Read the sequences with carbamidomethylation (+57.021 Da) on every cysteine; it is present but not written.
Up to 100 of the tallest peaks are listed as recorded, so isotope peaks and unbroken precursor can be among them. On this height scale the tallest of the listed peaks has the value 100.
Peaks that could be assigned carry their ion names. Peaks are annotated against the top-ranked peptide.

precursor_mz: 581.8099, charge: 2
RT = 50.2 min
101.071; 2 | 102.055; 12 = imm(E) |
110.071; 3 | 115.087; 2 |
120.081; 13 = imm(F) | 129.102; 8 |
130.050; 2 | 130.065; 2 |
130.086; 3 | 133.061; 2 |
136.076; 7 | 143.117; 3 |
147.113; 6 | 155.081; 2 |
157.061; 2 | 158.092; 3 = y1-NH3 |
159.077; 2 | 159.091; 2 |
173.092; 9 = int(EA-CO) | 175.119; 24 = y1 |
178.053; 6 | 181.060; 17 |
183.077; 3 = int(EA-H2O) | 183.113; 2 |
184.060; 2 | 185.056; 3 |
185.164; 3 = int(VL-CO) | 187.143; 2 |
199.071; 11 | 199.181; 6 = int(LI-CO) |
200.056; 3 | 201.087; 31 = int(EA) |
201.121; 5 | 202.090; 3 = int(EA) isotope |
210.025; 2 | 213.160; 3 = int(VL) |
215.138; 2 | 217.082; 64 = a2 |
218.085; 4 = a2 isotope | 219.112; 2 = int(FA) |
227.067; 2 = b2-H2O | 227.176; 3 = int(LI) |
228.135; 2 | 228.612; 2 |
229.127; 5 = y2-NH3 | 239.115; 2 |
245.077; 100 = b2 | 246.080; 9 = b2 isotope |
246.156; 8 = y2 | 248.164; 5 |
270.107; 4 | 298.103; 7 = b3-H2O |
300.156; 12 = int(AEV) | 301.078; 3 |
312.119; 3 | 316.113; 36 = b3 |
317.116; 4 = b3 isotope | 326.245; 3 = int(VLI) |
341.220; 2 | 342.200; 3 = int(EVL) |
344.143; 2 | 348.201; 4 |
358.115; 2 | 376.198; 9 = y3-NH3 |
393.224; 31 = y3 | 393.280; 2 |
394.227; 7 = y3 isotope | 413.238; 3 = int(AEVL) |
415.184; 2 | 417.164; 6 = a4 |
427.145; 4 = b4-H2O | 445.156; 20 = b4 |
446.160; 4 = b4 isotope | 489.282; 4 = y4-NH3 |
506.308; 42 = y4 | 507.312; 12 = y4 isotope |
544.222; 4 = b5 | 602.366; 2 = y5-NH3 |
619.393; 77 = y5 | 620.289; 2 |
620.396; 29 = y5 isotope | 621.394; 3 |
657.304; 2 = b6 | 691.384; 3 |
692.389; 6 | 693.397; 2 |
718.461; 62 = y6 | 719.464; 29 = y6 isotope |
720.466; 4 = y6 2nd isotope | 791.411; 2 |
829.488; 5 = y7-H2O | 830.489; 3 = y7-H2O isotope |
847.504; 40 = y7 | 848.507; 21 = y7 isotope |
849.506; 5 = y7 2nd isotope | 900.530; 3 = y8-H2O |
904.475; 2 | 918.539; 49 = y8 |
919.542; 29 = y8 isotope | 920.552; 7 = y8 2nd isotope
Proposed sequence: DEAEVLIFAR
How sure: very strong, 99%
Calculated mass: 1161.6030 Da | Bond coverage: 8 of 9 | Precursor neutral mass: 1161.605 Da | Order not shown by the fragments: D1-E2

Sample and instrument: Enzyme used for proteolysis: trypsin. What were the spectra measured on? Q Exactive.